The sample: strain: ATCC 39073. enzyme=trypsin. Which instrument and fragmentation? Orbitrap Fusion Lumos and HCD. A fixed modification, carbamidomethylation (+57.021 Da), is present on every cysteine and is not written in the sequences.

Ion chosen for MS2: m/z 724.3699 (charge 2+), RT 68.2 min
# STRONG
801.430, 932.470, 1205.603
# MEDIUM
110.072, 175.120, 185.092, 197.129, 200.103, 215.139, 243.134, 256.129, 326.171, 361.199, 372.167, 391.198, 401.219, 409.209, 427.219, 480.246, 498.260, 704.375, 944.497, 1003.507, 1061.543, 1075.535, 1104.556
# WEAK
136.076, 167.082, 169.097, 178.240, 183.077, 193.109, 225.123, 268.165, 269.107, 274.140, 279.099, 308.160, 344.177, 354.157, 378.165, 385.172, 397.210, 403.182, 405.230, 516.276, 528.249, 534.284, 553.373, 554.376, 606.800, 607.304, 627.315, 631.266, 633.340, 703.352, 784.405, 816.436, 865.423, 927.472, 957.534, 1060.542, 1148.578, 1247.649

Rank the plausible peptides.
EITTAMPAVEMVR, 99%

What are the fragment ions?
169.10 is int. PA | 175.12 is y1 | 215.14 is a2 | 225.12 is b2-H2O | 243.13 is b2 | 256.13 is int. TTA-H2O | 268.17 is int. PAV | 274.14 is int. TTA | 326.17 is b3-H2O | 397.21 is int. PAVE | 401.22 is y7²⁺ | 405.23 is y3 | 427.22 is b4-H2O | 498.26 is b5-H2O | 528.25 is int. PAVEM | 627.32 is int. PAVEMV | 633.34 is y5 | 704.38 is y6 | 784.41 is y7-NH3 | 801.43 is y7 | 932.47 is y8 | 1003.51 is y9 | 1104.56 is y10 | 1205.60 is y11